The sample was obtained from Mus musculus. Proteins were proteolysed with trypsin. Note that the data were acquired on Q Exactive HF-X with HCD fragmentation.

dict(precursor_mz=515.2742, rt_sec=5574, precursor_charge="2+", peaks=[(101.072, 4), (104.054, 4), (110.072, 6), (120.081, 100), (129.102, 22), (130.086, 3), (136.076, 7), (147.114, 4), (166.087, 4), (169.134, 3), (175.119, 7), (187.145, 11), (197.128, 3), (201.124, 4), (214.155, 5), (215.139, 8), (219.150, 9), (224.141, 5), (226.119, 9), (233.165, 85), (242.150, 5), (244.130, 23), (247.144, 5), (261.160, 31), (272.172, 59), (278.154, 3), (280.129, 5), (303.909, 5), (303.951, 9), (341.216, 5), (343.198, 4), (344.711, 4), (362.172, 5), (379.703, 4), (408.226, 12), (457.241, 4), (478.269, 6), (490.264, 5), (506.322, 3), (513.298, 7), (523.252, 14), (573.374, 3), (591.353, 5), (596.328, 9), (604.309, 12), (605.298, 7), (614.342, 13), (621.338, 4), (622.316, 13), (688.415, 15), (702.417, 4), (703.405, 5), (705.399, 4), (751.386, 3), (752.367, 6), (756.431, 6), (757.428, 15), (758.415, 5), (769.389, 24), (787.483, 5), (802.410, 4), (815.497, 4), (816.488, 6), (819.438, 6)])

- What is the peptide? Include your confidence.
  FLFVDKNF [very strong, 99%]

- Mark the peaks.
  120.081 = imm(F) | 233.165 = a2 | 261.160 = b2 | 769.389 = y6 | 244.130 = int(DK) | 523.252 = y4 | 408.226 = b3 | 604.309 = b5-H2O | 219.150 = int(FV-CO) | 605.298 = y5-NH3 | 752.367 = y6-NH3 | 247.144 = int(FV) | 490.264 = int(FVDK) | 362.172 = int(FVD) | 280.129 = y2 | 343.198 = int(VDK) | 166.087 = y1 | 457.241 = int(VDKN)

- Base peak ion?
  The peak at m/z 120.081 belongs to imm(F), i.e. the immonium ion of phenylalanine.

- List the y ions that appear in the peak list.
  y1, y2, y4 and y6.